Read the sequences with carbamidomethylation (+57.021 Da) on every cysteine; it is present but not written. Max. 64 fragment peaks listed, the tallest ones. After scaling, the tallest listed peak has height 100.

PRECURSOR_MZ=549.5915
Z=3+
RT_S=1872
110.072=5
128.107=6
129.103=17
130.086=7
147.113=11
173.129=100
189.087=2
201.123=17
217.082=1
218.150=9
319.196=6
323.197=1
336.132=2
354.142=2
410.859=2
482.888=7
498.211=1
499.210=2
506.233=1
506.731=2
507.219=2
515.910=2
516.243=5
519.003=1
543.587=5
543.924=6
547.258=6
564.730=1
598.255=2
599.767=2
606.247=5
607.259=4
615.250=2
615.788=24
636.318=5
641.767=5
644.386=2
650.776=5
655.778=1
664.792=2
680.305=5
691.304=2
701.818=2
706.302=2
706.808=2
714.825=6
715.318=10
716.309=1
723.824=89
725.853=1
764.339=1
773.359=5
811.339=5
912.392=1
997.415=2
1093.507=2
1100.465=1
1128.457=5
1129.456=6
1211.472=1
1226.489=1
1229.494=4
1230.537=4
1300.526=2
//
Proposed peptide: TVSEHGERDWMTAK
Match probability: 99%
Next best: n/a
Mods: none
Theoretical neutral mass: 1645.7519 Da
Backbone bonds with an ion: 9 of 13
Species: Homo sapiens
Residues the ladder does not order: G6-D9, W10-M11
Fragment annotation:
  110.072 immonium H
  129.103 y1-H2O
  130.086 y1-NH3
  147.113 y1
  173.129 a2
  189.087 SE-CO internal
  201.123 b2
  217.082 SE internal
  218.150 y2
  319.196 y3
  336.132 SEH-H2O internal
  354.142 SEH internal
  482.888 y12 3+
  506.233 b9 2+
  506.731 b9 2+ isotope
  515.910 y13 3+
  543.587 precursor-H2O 3+
  543.924 precursor-H2O 3+ isotope
  547.258 y9 2+
  615.788 y10 2+
  636.318 y5
  655.778 b11-H2O 2+
  664.792 b11 2+
  680.305 y11 2+
  706.302 b12-H2O 2+
  706.808 b12-H2O 2+ isotope
  714.825 y12-H2O 2+
  715.318 b12 2+
  723.824 y12 2+
  773.359 y13 2+
  1093.507 y9

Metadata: The sample originates from Homo sapiens. The proteins were cleaved with trypsin. How were the ions fragmented? By HCD.